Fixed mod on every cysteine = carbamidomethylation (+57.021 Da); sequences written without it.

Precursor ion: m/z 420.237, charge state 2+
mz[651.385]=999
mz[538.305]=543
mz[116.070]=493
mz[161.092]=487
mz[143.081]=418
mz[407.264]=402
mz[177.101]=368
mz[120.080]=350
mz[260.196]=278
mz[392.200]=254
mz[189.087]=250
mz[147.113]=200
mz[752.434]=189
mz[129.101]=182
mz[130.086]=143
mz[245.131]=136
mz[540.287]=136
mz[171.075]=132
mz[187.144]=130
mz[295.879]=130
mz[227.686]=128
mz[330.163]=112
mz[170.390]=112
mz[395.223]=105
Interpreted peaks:
120.080	imm F
129.101	y1-H2O
130.086	y1-NH3
147.113	y1
161.092	a2
171.075	b2-H2O
189.087	b2
245.131	internal-LM
260.196	y2
392.200	internal-LMF
407.264	y3
538.305	y4
651.385	y5
752.434	y6
Assignment: STLMFLK (prob. 0.99)
Molecular formula: C39H66N8O10S
Calculated monoisotopic mass: 838.4623 Da
Cleavages seen: 6 of 6
Taxon: Homo sapiens
Residues the ladder does not order: none

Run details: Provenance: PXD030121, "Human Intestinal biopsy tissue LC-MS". Taxonomy: Homo sapiens. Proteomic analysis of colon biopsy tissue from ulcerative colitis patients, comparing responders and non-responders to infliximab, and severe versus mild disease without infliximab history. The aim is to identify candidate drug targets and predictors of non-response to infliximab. Experimental condition: material: colon biopsy tissue; clinical group: severe ulcerative colitis; treatment: none (no infliximab history). Digestion enzyme: trypsin. MS/MS on Orbitrap Exploris 480, fragmentation by HCD.